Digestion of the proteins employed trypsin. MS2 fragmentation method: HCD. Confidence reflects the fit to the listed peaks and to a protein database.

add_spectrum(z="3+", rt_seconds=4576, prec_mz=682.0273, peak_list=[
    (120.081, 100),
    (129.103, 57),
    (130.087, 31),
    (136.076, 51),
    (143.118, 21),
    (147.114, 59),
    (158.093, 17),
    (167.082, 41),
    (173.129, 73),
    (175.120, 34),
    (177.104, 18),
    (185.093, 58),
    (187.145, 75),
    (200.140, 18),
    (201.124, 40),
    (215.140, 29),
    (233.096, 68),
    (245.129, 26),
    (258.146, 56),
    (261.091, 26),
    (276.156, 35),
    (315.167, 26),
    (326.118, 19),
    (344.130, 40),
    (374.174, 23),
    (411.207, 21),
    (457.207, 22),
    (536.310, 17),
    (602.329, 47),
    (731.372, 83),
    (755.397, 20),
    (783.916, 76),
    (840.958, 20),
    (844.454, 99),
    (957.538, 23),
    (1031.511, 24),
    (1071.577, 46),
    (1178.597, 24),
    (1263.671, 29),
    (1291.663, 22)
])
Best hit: SLNAPFETINILENEALR, 0.90
Modified residues: none
Monoisotopic mass: 2043.0637 Da
Error: -1.8 ppm
Share of listed intensity explained: 38%
Bond coverage: 8 of 17
Order taken from the database: S1-L2, A4-I9, N14-L17
Peak labels:
F immonium	120.081
y1-NH3	158.093
a2	173.129
y1	175.120
b2	201.124
b3	315.167
int(PFE)	374.174
y5	602.329
y6	731.372
y7	844.454
y8	957.538
y9	1071.577